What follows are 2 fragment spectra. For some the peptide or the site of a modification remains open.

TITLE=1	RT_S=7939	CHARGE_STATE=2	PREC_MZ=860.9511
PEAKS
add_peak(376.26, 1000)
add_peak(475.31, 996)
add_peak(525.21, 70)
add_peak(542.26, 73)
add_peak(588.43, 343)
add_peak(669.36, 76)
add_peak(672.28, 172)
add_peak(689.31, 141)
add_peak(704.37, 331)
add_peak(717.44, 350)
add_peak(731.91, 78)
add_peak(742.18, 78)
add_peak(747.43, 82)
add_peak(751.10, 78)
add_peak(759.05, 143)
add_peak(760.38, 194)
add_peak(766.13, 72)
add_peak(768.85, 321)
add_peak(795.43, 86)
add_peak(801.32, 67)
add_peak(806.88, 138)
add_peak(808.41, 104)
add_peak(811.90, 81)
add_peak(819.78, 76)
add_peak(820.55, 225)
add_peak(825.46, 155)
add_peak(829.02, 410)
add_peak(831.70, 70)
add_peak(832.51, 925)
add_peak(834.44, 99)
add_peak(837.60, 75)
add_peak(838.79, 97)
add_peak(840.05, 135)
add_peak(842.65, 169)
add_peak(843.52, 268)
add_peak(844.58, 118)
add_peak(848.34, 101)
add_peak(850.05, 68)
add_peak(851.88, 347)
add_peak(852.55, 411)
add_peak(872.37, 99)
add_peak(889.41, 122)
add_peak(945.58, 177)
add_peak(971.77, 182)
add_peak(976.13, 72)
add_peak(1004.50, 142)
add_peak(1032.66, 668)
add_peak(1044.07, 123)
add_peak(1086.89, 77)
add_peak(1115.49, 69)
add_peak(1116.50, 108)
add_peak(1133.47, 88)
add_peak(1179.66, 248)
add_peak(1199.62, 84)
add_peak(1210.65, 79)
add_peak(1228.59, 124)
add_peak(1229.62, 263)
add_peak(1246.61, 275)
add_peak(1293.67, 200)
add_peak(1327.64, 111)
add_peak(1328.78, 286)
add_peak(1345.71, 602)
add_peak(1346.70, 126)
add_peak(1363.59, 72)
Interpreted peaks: y1 at 376.26; y2 at 475.31; y3 at 588.43; y4 at 717.44; y5 at 832.51; y6 at 945.58; y7 at 1032.66; y8 at 1179.66; y9 at 1293.67; y10²⁺ at 704.37; y11²⁺ at 768.85; y12²⁺ at 825.46; b5 at 542.26; b6 at 689.31; b8 at 889.41; b9 at 1004.50; b10 at 1133.47; b11 at 1246.61; b12 at 1345.71; b5-NH3 at 525.21; b6-NH3 at 672.28; b8-NH3 at 872.37; b10-H2O at 1115.49; b10-NH3 at 1116.50; b11-H2O at 1228.59; b11-NH3 at 1229.62; b12-H2O at 1327.64; parent-H2O²⁺ at 851.88; b12 13C at 1346.70
Putative peptide: ALENNM(ox)SLDEIVK(tmt)
Conf.: high

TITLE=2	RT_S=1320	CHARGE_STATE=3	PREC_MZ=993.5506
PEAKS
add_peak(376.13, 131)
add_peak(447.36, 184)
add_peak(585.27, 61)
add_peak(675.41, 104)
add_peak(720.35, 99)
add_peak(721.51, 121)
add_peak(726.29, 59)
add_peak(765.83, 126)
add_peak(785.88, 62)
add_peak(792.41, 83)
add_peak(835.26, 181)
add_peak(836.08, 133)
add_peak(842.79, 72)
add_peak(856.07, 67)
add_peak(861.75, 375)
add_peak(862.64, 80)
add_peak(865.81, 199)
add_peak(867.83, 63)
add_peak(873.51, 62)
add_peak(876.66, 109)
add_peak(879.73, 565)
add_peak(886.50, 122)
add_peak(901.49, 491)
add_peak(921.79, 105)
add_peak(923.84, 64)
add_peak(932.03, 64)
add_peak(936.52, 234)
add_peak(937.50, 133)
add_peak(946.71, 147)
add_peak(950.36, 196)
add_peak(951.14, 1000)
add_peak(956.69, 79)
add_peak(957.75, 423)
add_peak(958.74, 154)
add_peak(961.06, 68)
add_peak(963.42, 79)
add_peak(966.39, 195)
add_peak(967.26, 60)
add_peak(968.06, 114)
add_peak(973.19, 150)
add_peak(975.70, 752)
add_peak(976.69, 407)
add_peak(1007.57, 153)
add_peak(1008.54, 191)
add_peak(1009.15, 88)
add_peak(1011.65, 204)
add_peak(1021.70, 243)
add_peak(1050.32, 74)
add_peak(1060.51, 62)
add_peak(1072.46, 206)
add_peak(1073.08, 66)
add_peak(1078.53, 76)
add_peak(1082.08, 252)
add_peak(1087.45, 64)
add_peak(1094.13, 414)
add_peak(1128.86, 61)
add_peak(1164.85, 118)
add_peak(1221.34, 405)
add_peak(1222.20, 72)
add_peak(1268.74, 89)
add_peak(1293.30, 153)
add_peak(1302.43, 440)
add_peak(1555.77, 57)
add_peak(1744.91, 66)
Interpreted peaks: y1 at 376.13; y2 at 447.36; y4 at 720.35; y5 at 835.26; y6 at 936.52; y7 at 1007.57; y8 at 1078.53; y14²⁺ at 856.07; b6 at 886.50; b10 at 1268.74; b13²⁺ at 792.41; b14²⁺ at 865.81; b15²⁺ at 901.49; b16²⁺ at 951.14; b19²⁺ at 1072.46; b23²⁺ at 1302.43; y8-H2O at 1060.51; b23-H2O²⁺ at 1293.30; y6 13C at 937.50
Putative peptide: (tmt)-AQ(deam)FVPLPVSVSVEFAVAATDC(cam)IAK(tmt)
Conf.: low

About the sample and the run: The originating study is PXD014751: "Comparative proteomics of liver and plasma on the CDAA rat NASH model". Organism(s): Rattus norvegicus. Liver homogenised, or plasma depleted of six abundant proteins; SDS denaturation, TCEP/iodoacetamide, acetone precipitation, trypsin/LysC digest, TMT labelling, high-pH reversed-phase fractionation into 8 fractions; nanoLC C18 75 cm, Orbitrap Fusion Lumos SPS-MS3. Digestion of the proteins employed trypsin. How were the spectra acquired? On Orbitrap Fusion Lumos, using CID. Fragment tolerance: 0.5 m/z.